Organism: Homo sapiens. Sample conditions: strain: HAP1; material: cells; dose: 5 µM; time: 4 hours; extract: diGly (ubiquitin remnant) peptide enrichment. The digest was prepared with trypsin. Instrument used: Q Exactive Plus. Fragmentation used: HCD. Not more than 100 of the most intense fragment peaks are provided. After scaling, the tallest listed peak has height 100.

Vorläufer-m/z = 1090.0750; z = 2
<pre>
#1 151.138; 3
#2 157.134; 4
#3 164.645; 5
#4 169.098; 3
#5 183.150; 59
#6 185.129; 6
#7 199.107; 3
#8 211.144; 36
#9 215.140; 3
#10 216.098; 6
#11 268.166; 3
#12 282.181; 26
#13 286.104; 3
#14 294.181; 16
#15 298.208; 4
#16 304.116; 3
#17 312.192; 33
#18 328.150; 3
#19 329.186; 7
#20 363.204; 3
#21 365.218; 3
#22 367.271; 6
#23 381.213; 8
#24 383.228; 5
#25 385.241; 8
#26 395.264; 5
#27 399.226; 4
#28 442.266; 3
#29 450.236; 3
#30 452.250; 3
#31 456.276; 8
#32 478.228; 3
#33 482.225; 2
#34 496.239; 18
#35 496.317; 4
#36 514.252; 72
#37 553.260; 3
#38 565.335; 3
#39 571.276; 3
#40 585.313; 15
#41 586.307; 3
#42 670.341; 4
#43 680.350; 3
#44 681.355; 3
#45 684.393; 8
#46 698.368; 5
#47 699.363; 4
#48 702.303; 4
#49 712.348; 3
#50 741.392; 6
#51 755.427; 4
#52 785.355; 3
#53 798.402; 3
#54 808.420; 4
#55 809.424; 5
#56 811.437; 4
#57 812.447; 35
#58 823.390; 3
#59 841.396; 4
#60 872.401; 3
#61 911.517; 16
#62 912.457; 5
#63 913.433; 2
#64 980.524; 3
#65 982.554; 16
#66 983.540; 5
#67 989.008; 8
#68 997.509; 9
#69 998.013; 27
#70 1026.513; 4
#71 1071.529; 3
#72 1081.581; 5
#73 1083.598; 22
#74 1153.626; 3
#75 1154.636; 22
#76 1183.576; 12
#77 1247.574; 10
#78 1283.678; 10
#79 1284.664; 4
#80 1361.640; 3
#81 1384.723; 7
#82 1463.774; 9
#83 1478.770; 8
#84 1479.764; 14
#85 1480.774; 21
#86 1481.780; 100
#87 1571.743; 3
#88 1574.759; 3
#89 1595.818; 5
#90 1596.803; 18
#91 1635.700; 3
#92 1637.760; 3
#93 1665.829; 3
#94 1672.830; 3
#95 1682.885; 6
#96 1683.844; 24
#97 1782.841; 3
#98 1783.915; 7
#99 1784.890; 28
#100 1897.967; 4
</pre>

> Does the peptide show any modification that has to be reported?
Yes. Modification list: a SILAC label on K22.

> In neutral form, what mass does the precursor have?
2178.135 Da, obtained as 2 × (m/z − 1.00728).

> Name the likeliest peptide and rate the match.
LAPITSDPTEATAVGAVEASFK(+4) (0.99)

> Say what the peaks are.
y1 (151.138), a2 (157.134), int(AP) (169.098), int(PI-CO) (183.150), b2 (185.129), int(PT) (199.107), int(PI) (211.144), int(IT) (215.140), b3 (282.181), int(TSD-H2O) (286.104), int(PIT-H2O) (294.181), y2 (298.208), int(TSD) (304.116), int(PIT) (312.192), int(PTE) (328.150), a4 (367.271), int(APIT) (383.228), y3 (385.241), b4 (395.264), int(PITS) (399.226), y4 (456.276), b5 (496.317), int(PITSD) (514.252), b6-H2O (565.335), int(PTEATA) (571.276), y5 (585.313), y6 (684.393), b7 (698.368), y15^2+ (741.392), y7 (755.427), y8 (812.447), y9 (911.517), y10 (982.554), y20-H2O^2+ (989.008), y20^2+ (998.013), y11 (1083.598), y12 (1154.636), y13 (1283.678), y14 (1384.723), y15-H2O (1463.774), y15 (1481.780), y16 (1596.803), y17-H2O (1665.829), y17 (1683.844), y18 (1784.890), y19 (1897.967)

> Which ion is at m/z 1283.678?
Identity of m/z 1283.678: y13 - the last 13 residues (EATAVGAVEASFK), charge 1+.

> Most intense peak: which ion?
m/z 1481.780 = y15; the last 15 residues (PTEATAVGAVEASFK), charge 1+.

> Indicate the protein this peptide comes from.
Pyruvate kinase PKM (PKM, P14618), residues 401 to 422.